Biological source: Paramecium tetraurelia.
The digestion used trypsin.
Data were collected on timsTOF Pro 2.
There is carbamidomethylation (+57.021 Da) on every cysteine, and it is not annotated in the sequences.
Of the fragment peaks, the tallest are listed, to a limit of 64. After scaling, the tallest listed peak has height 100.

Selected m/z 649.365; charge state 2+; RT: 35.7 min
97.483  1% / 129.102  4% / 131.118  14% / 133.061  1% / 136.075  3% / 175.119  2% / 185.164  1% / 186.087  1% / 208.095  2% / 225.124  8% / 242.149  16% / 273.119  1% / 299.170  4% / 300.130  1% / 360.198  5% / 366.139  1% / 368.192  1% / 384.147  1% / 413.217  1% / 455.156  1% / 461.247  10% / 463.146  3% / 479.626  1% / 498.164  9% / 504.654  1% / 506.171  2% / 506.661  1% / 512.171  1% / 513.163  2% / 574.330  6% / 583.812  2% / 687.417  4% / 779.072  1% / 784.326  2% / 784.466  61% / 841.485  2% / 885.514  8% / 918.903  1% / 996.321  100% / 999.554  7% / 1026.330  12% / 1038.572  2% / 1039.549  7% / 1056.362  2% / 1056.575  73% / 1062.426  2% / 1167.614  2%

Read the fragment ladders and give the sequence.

Precursor neutral mass is 1296.715 Da (m/z 649.365, charge state 2+).

For the y series, read from the C-terminus and start from water plus a proton (19.018):
y1 175.119: +156.101 = R
y3 360.198: +185.079 = possibly A + N, or G + Q (order not shown)
y4 461.247: +101.049 = T
y5 574.330: +113.083 = L/I
y6 687.417: +113.087 = L/I
y7 784.466: +97.049 = P
y8 885.514: +101.048 = T
y9 999.554: +114.040 = N
y10 1056.575: +57.021 = G
From the last y ion to the whole peptide (MH+): 241.15 = possibly L/I + Q (order not shown)

b ions: N-terminus first, starting mass one proton (1.007):
b2 242.149: +241.142 = possibly L/I + Q (order not shown)
b3 299.170: +57.021 = G
b4 413.217: +114.047 = N

The steps fix <gap 241.142>GNTPLLT<gap 185.079>R, where a mass stands for residues that they leave open. Leu and Ile weigh the same, so both are written L.

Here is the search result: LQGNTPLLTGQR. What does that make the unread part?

LQ accounts for the 241.142 gap (calc. 241.143).
GQ accounts for the 185.079 gap (calc. 185.080).
Its calculated mass is 1296.715 Da, and the precursor gives 1296.715.

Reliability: high
Peak assignments:
1056.575,y10
784.466,y7
242.149,b2
461.247,y4
225.124,b2-NH3
885.514,y8
999.554,y9
1039.549,y10-NH3
574.330,y5
360.198,y3
687.417,y6
299.170,b3
1167.614,y11-NH3
583.812,y11-H2O++
1038.572,y10-H2O
175.119,y1
186.087,int QG
273.119,int GNT
413.217,b4
300.130,int QGN